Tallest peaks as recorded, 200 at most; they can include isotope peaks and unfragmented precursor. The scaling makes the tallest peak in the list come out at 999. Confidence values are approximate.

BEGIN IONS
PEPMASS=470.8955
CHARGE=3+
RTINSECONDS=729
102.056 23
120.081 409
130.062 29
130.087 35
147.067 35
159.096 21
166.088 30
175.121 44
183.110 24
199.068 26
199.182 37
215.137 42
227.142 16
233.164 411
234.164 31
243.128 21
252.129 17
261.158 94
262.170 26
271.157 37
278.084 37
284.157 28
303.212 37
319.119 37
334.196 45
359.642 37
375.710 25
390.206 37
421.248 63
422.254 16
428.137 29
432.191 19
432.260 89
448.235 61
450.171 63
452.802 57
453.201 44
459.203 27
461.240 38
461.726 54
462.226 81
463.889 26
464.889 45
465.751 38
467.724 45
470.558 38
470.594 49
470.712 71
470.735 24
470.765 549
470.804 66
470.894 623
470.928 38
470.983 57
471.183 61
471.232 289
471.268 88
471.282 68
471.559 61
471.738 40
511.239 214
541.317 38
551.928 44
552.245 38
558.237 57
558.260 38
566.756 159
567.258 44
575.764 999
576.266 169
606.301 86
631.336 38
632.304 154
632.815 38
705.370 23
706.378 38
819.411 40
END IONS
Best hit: FIESDNVC(+71.04)EKR (confidence 0.90)
Molecular formula: C59H95N17O21S; Calculated monoisotopic mass: 1409.6609 Da; Matched intensity: 56%; Bonds covered: 10 of 10
What each peak is:
575.76: y9++
470.89: p+++
233.16: a2
120.08: imm. F
511.24: y8++
576.27: y9++ isotope
566.76: y9-H2O++
632.30: y10++
261.16: b2
432.26: y3
606.30: y4
464.89: p-H2O+++
467.72: y7++
175.12: y1
567.26: y9-H2O++ isotope
819.41: y6
303.21: y2
390.21: b3
459.20: y7-NH3++
102.06: imm. E
705.37: y5
432.19: int. C(+71.04)EK

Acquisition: Proteolysis: trypsin. The fragments were produced by HCD.